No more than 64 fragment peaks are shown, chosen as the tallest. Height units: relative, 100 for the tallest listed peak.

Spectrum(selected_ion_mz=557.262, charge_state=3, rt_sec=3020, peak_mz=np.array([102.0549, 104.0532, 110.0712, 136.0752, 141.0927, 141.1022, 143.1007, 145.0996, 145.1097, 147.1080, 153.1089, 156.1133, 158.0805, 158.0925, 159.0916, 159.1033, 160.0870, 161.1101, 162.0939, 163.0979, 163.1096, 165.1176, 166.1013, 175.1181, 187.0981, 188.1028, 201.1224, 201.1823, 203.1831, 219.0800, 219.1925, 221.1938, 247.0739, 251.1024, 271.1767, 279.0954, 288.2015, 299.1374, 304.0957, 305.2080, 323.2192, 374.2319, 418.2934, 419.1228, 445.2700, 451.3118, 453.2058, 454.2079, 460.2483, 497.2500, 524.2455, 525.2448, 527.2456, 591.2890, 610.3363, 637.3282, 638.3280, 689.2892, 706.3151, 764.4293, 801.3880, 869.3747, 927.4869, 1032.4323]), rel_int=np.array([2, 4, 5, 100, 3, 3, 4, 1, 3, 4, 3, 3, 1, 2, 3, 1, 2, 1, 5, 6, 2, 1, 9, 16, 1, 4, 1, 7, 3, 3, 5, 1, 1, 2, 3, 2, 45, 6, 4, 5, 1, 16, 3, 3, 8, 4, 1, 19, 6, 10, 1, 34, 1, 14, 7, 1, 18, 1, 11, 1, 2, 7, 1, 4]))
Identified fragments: M immonium at 104.0532, Y immonium at 136.0752, y1-NH3 at 158.0925, y1 at 175.1181, internal DM-CO at 219.0800, internal DM at 247.0739, internal YD-CO at 251.1024, y2-NH3 at 271.1767, internal YD at 279.0954, y2 at 288.2015, internal DMG at 304.0957, internal DMGD at 419.1228, b1 at 454.2079, y4 at 460.2483, a2 at 497.2500, b2 at 525.2448, y5 at 591.2890, a3 at 610.3363, b3 at 638.3280, y6-NH3 at 689.2892, y6 at 706.3151, b4 at 801.3880, y7 at 869.3747, y8 at 1032.4323
Proposed peptides:
1. [iTRAQ8plex]-C[Methylthio]ALYYDMGDIR (50%)
2. [iTRAQ8plex]-C[Methylthio]AIYYDMGDIR (50%)
Measured neutral mass: 1668.764 Da

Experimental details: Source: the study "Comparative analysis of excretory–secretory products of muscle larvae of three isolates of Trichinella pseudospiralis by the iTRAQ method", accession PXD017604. Sample organism: Trichinella pseudospiralis. Sample conditions: material: excretory-secretory products of muscle larvae; time: muscle larva stage; isolates mixed: USA, Australia, Russia (2 channels each). The protein sample was treated with trypsin for digestion. Mass spectrometer used: Q Exactive.